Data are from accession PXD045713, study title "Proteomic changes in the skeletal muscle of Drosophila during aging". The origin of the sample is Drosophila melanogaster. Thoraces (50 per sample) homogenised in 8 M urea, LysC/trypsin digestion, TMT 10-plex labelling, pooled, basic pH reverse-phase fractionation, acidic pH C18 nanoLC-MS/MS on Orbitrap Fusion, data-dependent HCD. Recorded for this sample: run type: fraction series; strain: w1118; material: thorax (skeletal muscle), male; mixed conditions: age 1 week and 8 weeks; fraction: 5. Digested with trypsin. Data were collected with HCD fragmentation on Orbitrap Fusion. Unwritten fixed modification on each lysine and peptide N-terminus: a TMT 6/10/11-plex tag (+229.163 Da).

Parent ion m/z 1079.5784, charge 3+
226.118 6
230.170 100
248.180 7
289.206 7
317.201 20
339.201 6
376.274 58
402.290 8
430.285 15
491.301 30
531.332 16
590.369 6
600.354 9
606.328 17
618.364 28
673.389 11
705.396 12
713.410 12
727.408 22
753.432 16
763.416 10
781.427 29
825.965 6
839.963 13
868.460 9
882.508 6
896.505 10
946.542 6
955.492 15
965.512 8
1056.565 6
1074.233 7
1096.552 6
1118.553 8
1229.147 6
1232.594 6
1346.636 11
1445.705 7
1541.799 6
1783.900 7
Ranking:
* SLTSYPSMKPQLVNNYSYVDDK, probability 0.99
PTMs: only the fixed ones; Molecular formula: C137[13C]12H233N30[15N]3O44S; Calculated monoisotopic mass: 3235.7044 Da; Protein match: Protein dj-1beta (dj-1beta, Q9VA37); Protein positions: 120-141; Taxon: Drosophila melanogaster; Observed mass: 3235.713 Da
Ion assignments:
ion	m/z
int PQ	226.118
whole tag	230.170
a1	289.206
b1	317.201
int PQL	339.201
y1	376.274
a2	402.290
b2	430.285
y2	491.301
b3	531.332
a4	590.369
b4-H2O	600.354
y3	606.328
b4	618.364
int PSMK	673.389
y4	705.396
b9^2	727.408
a5	753.432
b5-H2O	763.416
b5	781.427
b11^2	839.963
y5	868.460
b12^2	896.505
y6	955.492
b7	965.512
b8	1096.552
y7	1118.553
y8	1232.594
y9	1346.636
y10	1445.705
y13	1783.900